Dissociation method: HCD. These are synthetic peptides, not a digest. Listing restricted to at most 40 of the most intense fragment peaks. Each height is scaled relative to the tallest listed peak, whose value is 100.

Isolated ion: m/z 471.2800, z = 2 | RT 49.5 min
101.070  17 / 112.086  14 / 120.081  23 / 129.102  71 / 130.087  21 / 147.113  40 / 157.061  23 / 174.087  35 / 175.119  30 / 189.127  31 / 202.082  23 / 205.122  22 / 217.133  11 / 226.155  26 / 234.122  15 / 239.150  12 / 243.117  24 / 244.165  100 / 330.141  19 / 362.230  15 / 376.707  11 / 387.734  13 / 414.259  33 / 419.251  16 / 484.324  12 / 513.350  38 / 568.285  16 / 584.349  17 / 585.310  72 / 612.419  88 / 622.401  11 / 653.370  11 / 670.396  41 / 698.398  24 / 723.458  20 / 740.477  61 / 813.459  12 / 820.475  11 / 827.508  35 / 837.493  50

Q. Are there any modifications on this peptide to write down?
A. No, nothing to report.

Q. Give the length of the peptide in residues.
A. Peptide length = 8 residues.

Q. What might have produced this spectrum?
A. NSQVRIPK
Match confidence: confident, 99%

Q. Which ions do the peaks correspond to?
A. y(1) 147.113, y(2) 244.165, y(4) 513.350, y(5) 612.419, y(6) 740.477, y(7) 827.508, y(7)^2 414.259, b(2) 202.082, b(3) 330.141, b(5) 585.310, b(6) 698.398, y(1)-H2O 129.102, y(1)-NH3 130.087, y(2)-H2O 226.155, y(6)-NH3^2 362.230, b(5)-NH3 568.285, a(2) 174.087, a(6) 670.396, imm(Q) 101.070, imm(R-NH3) 112.086

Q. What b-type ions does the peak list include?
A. b2, b3, b5 and b6.

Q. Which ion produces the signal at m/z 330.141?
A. The peak at m/z 330.141 is assigned to b(3), which represents the first 3 residues (NSQ), charge 1+.

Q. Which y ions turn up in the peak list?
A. y1, y2, y4, y5, y6 and y7.

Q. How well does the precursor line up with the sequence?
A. The theoretical value, m/z 471.2800, yields a relative error of 0.0 ppm.